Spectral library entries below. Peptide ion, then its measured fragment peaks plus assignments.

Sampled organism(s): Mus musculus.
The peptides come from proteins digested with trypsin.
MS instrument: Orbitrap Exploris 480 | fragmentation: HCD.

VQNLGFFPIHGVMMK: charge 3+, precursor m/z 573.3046
110.071 (23) H immonium
117.102 (31)
120.081 (100) F immonium
129.102 (29) y1-H2O
130.086 (19) y1-NH3
136.076 (62)
147.113 (36) y1
183.150 (19)
185.166 (16)
187.108 (44)
191.118 (19)
199.181 (18)
200.140 (30) a2
211.108 (17) b2-NH3
215.140 (25)
219.113 (19)
228.135 (68) b2
233.165 (16)
235.144 (18)
261.158 (15)
284.197 (29)
456.745 (19) y8 2+
537.263 (35)
537.763 (40)
565.294 (21) y5
604.862 (44)
611.298 (31)
642.356 (23)
674.301 (16)
691.378 (32)
702.347 (24) y6
804.455 (19)
912.484 (56) y8
1001.560 (28)
1059.543 (17) y9
1073.515 (22)
1074.522 (35)
1208.712 (18)
1221.599 (15)
1263.651 (16) y11
P(correct): 0.99

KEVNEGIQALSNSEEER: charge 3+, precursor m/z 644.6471
115.050 (16)
129.102 (36)
130.087 (8)
147.113 (18)
157.061 (21)
167.046 (9)
175.120 (8) y1
185.056 (19)
202.082 (40)
485.260 (9) b9 2+
572.289 (7)
577.619 (49)
578.631 (8)
604.288 (7)
637.328 (16)
649.288 (8) y5
657.323 (14) b6
700.862 (9)
703.403 (9)
705.699 (17)
706.051 (12)
763.323 (14) y6
770.401 (16) b7
773.896 (11)
774.414 (16)
778.434 (8)
817.396 (30)
833.346 (9) y7-NH3
850.352 (41) y7
857.430 (8)
865.927 (83)
866.428 (100)
867.451 (11)
898.479 (11) b8
903.487 (8)
933.502 (12)
963.456 (10) y8
969.496 (16) b9
970.524 (7)
1034.494 (8) y9
P(correct): 0.99

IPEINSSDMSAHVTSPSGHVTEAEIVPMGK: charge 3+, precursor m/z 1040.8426
115.688 (9)
115.725 (8)
183.149 (7) a2
204.135 (14) y2
211.144 (8) b2
227.102 (11) internal PE
340.187 (20) b3
425.277 (7) a4
432.228 (100) y4
453.272 (8) b4
531.295 (10) y5
641.793 (11) b12 2+
776.389 (13) y15 2+
776.880 (8)
826.382 (10)
856.408 (6) b8
864.404 (7)
870.444 (7) y17 2+
927.776 (6) y27 3+
974.455 (7) b19 2+
997.473 (7)
1003.146 (41) y29 3+
1023.991 (9) b20 2+
1034.837 (10) prec-H2O 3+
1074.544 (12) y10
1133.068 (6) y22 2+
1133.555 (6)
1174.572 (7)
1234.086 (6) y24 2+
1239.068 (18) b24 2+
1277.607 (9) y25 2+
1288.627 (8)
1289.091 (10)
1295.611 (17) b25 2+
1334.627 (17) y26 2+
1345.145 (28) b26 2+
1391.163 (7) y27 2+
1455.687 (7) y28 2+
1551.780 (10) y15
1739.881 (6) y17
P(correct): 0.99

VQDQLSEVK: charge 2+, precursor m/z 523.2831
110.071 (9)
117.102 (24)
129.102 (100) y1-H2O
130.087 (22) y1-NH3
147.113 (41) y1
175.119 (16)
187.144 (10)
211.108 (11) b2-NH3
228.135 (23) b2
244.093 (9)
246.182 (27) y2
254.162 (9)
258.144 (9)
312.120 (11)
383.158 (11)
459.244 (11)
462.254 (17) y4
464.742 (18) y8-H2O 2+
469.770 (18)
575.339 (12) y5
583.999 (22)
584.331 (20)
584.662 (10)
591.284 (11)
616.655 (16)
616.991 (20)
657.265 (16)
662.328 (13)
703.401 (11) y6
752.902 (10)
753.408 (10)
770.348 (22)
802.409 (9)
812.455 (14)
818.426 (80) y7
846.415 (9)
899.392 (25)
929.455 (23) y8-NH3
933.435 (14)
946.482 (12) y8
P(correct): 0.99